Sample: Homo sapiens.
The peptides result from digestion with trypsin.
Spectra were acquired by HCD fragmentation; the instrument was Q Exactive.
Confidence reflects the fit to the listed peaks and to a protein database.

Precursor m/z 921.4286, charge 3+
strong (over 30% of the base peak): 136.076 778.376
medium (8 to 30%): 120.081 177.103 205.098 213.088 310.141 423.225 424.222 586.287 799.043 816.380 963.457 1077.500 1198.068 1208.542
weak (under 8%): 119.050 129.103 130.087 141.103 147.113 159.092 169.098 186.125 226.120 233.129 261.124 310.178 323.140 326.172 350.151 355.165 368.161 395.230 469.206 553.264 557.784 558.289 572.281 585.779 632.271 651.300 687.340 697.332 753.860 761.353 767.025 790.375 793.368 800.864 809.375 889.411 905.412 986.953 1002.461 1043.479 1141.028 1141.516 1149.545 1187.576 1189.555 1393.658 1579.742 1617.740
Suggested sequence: GFYPPDIYTEWK(+57.02)MNGQPQENYK (prob. 0.90)
Modifications: carbamidomethylation on K12
Molecular formula: C127H176N30O38S
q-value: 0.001
Assignments: immonium F 120.08 | y1-H2O 129.10 | y1-NH3 130.09 | immonium Y 136.08 | y1 147.11 | immonium W 159.09 | a2 177.10 | b2 205.10 | internal PD 213.09 | internal QP 226.12 | internal YP-CO 233.13 | internal YP 261.12 | internal PPD 310.14 | y2 310.18 | internal PDI 326.17 | b3-H2O 350.15 | internal PQE 355.17 | b3 368.16 | internal PPDI 423.23 | y3 424.22 | internal PQEN 469.21 | y4 553.26 | internal PPDIY 586.29 | internal PQENY 632.27 | internal PPDIYT 687.34 | y11++ 697.33 | y6-NH3 761.35 | y6 778.38 | b7 790.38 | y19+++ 799.04 | y7-NH3 889.41 | y14++ 905.41 | y8 963.46 | y15++ 986.95 | y16++ 1043.48 | y9 1077.50 | y18-NH3++ 1141.03 | y18++ 1149.55 | y19-NH3++ 1189.56 | y19++ 1198.07 | y10 1208.54 | y11 1393.66 | y12 1579.74